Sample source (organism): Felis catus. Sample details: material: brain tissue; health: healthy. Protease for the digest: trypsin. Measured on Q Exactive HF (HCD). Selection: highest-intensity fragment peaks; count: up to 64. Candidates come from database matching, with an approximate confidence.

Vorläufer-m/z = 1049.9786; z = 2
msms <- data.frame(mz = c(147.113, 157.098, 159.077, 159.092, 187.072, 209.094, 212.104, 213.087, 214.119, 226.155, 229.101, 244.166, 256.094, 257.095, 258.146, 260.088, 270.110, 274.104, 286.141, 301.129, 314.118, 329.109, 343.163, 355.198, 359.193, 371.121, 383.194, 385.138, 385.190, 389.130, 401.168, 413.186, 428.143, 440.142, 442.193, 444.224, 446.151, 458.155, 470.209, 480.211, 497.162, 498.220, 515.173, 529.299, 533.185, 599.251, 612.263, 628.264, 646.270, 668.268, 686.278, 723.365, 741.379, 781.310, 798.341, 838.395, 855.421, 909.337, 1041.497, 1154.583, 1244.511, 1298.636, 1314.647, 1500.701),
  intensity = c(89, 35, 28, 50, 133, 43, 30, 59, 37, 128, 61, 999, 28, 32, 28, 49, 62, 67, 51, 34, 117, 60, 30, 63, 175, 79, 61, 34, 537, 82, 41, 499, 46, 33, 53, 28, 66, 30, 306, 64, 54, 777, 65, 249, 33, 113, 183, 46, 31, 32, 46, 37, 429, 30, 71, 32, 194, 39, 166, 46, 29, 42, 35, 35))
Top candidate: C[Pyro-carbamidomethyl]IGVGESDGSIWNPDGIDPK
ID confidence: moderate, 75%
Could also be: none
Neutral mass: 2097.943 Da
Marked peaks: {"147.113": "y(1)", "157.098": "internal-GV", "159.077": "internal-GE-CO", "159.092": "imm W", "187.072": "internal-GE", "212.104": "internal-NP", "213.087": "internal-PD", "214.119": "internal-GVG", "226.155": "y(2)-H2O", "229.101": "a(2)", "244.166": "y(2)", "256.094": "internal-GES-H2O", "257.095": "b(2)", "258.146": "internal-GSI", "260.088": "internal-SDG", "270.110": "internal-PDG", "274.104": "internal-GES", "286.141": "internal-VGE", "301.129": "internal-WN", "314.118": "b(3)", "343.163": "internal-GVGE", "359.193": "y(3)", "383.194": "internal-PDGI", "385.190": "a(4)", "389.130": "internal-GESD", "401.168": "internal-DGID", "413.186": "b(4)", "444.224": "internal-GSIW", "470.209": "b(5)", "498.220": "internal-PDGID", "529.299": "y(5)", "599.251": "b(6)", "668.268": "b(7)-H2O", "686.278": "b(7)", "723.365": "y(7)-H2O", "741.379": "y(7)", "838.395": "y(8)-NH3", "855.421": "y(8)", "1041.497": "y(9)", "1154.583": "y(10)", "1298.636": "y(12)", "1500.701": "y(14)"}